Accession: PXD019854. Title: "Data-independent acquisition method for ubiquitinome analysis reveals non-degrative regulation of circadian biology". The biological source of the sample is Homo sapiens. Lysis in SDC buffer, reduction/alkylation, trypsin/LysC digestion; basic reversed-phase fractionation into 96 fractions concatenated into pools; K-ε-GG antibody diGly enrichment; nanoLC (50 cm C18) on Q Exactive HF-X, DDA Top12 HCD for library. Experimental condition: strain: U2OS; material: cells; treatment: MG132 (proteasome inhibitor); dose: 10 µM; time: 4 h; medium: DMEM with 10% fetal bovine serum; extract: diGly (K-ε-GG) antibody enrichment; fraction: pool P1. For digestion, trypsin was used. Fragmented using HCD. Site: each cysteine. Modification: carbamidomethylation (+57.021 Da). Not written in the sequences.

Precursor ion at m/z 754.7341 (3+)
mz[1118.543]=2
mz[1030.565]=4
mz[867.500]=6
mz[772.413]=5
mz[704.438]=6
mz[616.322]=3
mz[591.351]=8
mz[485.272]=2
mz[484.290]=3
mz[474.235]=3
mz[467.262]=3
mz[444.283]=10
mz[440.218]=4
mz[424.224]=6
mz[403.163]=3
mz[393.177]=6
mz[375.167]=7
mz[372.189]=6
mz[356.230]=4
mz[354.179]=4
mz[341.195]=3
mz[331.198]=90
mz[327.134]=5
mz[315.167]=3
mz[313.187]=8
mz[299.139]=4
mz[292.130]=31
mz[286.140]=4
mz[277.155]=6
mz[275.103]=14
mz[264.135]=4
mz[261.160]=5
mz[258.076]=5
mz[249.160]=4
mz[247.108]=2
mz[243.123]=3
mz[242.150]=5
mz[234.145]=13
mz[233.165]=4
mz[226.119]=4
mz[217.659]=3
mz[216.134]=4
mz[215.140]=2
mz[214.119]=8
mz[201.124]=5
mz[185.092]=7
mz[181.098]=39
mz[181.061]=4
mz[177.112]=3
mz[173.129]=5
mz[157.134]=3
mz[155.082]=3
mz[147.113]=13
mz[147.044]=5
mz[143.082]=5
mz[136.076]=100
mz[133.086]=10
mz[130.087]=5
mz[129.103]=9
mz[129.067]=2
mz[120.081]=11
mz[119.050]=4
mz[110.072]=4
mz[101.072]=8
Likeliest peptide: YQTVEK[GG]LQQYYIFIPSK
ID confidence: 0.99
Mods: a diglycine remnant of ubiquitin on K6
Molecular formula: C107H160N24O30
Calculated monoisotopic mass: 2261.1732 Da
Explained intensity: 77%
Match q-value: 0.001
Protein's organism: Homo sapiens
Measured neutral mass: 2261.180 Da
Order not fixed by the main ion series: Y1-Q2, V4-Q9
Peak identities:
mz[1118.543]=2 "none"
mz[1030.565]=4 "y8"
mz[867.500]=6 "y7"
mz[772.413]=5 "none"
mz[704.438]=6 "y6"
mz[616.322]=3 "none"
mz[591.351]=8 "y5"
mz[485.272]=2 "int. EK[GG]L"
mz[484.290]=3 "int. K[GG]LQ"
mz[474.235]=3 "b4-H2O"
mz[467.262]=3 "int. EK[GG]L-H2O"
mz[444.283]=10 "y4"
mz[440.218]=4 "int. YYI"
mz[424.224]=6 "int. YIF"
mz[403.163]=3 "none"
mz[393.177]=6 "b3"
mz[375.167]=7 "b3-H2O"
mz[372.189]=6 "int. EK[GG]"
mz[356.230]=4 "int. K[GG]L"
mz[354.179]=4 "int. EK[GG]-H2O"
mz[341.195]=3 "none"
mz[331.198]=90 "y3"
mz[327.134]=5 "int. YY"
mz[315.167]=3 "none"
mz[313.187]=8 "y3-H2O"
mz[299.139]=4 "int. YY-CO"
mz[292.130]=31 "b2"
mz[286.140]=4 "none"
mz[277.155]=6 "int. YI"
mz[275.103]=14 "b2-NH3"
mz[264.135]=4 "a2"
mz[261.160]=5 "int. IF"
mz[258.076]=5 "none"
mz[249.160]=4 "int. YI-CO"
mz[247.108]=2 "none"
mz[243.123]=3 "none"
mz[242.150]=5 "int. LQ"
mz[234.145]=13 "y2"
mz[233.165]=4 "int. IF-CO"
mz[226.119]=4 "none"
mz[217.659]=3 "none"
mz[216.134]=4 "y2-H2O"
mz[215.140]=2 "none"
mz[214.119]=8 "none"
mz[201.124]=5 "int. TV"
mz[185.092]=7 "int. PS"
mz[181.098]=39 "none"
mz[181.061]=4 "none"
mz[177.112]=3 "none"
mz[173.129]=5 "int. TV-CO"
mz[157.134]=3 "none"
mz[155.082]=3 "none"
mz[147.113]=13 "y1"
mz[147.044]=5 "none"
mz[143.082]=5 "none"
mz[136.076]=100 "Y immonium"
mz[133.086]=10 "none"
mz[130.087]=5 "y1-NH3"
mz[129.103]=9 "y1-H2O"
mz[129.067]=2 "none"
mz[120.081]=11 "F immonium"
mz[119.050]=4 "none"
mz[110.072]=4 "none"
mz[101.072]=8 "Q immonium"